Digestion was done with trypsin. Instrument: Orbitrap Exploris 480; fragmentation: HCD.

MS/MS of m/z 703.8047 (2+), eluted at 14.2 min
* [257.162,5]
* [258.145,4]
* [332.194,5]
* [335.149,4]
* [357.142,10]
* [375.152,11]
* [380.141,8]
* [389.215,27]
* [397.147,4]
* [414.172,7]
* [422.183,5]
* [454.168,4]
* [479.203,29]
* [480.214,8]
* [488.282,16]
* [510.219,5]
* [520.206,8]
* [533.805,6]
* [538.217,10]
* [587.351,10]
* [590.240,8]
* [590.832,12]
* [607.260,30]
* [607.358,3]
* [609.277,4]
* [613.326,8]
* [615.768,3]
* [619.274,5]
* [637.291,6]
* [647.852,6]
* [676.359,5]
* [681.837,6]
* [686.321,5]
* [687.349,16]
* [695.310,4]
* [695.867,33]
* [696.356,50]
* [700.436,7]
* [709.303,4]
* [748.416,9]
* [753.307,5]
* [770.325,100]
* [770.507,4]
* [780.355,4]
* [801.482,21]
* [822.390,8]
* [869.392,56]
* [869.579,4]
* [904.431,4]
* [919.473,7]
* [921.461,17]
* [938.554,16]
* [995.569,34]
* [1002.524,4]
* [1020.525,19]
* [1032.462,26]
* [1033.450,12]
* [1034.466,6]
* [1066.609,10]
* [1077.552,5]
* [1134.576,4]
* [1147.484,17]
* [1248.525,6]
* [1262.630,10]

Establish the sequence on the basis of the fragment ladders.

Precursor (2+) at m/z 703.8047: neutral mass 1405.595 Da.

y ions, from the C-terminus, starting at water plus a proton (19.018):
y2 335.149: +316.131 = a gap consistent with C(+57.02) + R
y3 422.183: +87.034 = S
y4 479.203: +57.020 = G
y5 607.260: +128.057 = Q
y6 770.325: +163.065 = Y
y7 869.392: +99.067 = V
y8 1032.462: +163.070 = Y
y9 1147.484: +115.022 = D
y10 1248.525: +101.041 = T
Mass difference, last y ion to MH+: 158.08 = a gap consistent with A + S, or G + T

b series, N-terminal residue first, counted from a proton (1.007):
b? 375.152: +374.145 = a gap, not read here
b? 538.217: +163.065 = Y
b? 637.291: +99.074 = V

Putting the steps together: [158.08]TDYVYQGS[316.131]. This is not a full sequence.

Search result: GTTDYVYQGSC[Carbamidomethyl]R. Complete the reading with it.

158.08: GT, 158.069 by calculation
316.131: C[Carbamidomethyl]R, 316.132 by calculation
Calculated mass 1405.593 Da; observed 1405.595 Da.

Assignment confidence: confident
Fragment ions: y6+ = 770.325, y7+ = 869.392, y5+ = 607.260, y4+ = 479.203, y8+ = 1032.462, y9+ = 1147.484, b4+ = 375.152, b5+ = 538.217, b4-H2O+ = 357.142, b5-H2O+ = 520.206, y5-NH3+ = 590.240, y10+ = 1248.525, b6+ = 637.291, a5+ = 510.219, y6-NH3+ = 753.307, b6-H2O+ = 619.274, y3+ = 422.183, y2+ = 335.149, y10-H2O++ = 615.768